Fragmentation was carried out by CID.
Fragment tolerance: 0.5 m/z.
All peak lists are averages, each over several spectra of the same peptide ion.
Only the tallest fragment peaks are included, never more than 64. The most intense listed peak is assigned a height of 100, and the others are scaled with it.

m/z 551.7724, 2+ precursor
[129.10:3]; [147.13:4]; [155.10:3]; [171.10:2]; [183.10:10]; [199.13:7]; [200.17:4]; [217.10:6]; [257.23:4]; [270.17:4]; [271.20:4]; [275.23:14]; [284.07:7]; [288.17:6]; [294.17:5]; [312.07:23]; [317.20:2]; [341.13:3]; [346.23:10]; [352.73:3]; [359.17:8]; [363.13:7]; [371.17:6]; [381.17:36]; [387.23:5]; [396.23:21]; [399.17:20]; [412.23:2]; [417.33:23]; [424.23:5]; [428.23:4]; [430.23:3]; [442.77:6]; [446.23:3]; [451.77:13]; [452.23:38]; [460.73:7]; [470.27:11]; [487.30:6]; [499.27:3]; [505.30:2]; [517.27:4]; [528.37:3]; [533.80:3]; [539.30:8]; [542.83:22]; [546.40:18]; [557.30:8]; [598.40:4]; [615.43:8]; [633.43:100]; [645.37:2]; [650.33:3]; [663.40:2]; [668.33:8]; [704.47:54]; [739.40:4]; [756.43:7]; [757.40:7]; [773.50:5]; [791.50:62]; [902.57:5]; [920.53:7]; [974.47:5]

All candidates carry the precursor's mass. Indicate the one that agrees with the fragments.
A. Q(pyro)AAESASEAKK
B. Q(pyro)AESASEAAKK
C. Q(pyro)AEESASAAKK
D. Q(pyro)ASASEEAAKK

B, peptide Q(pyro)AESASEAAKK. b and y ions matched to peaks: 10 for A, 19 for B, 13 for C and 13 for D.

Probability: 99%
Peaks accounted for:
633.43 → y6
791.50 → y8
704.47 → y7
452.23 → b5-H2O
381.17 → b4-H2O
417.33 → y4
312.07 → b3
542.83 → precursor-H2O²⁺
396.23 → y8²⁺
399.17 → b4
546.40 → y5
275.23 → y2
451.77 → y9-H2O²⁺
470.27 → b5
183.10 → b2
346.23 → y3
668.33 → b7-H2O
539.30 → b6-H2O
615.43 → y6-H2O
557.30 → b6
757.40 → b8
920.53 → y9
371.17 → a4
773.50 → y8-H2O
902.57 → y9-H2O
294.17 → b3-H2O
147.13 → y1
739.40 → b8-H2O
257.23 → y2-H2O
528.37 → y5-H2O
155.10 → a2
352.73 → y7²⁺
317.20 → y6²⁺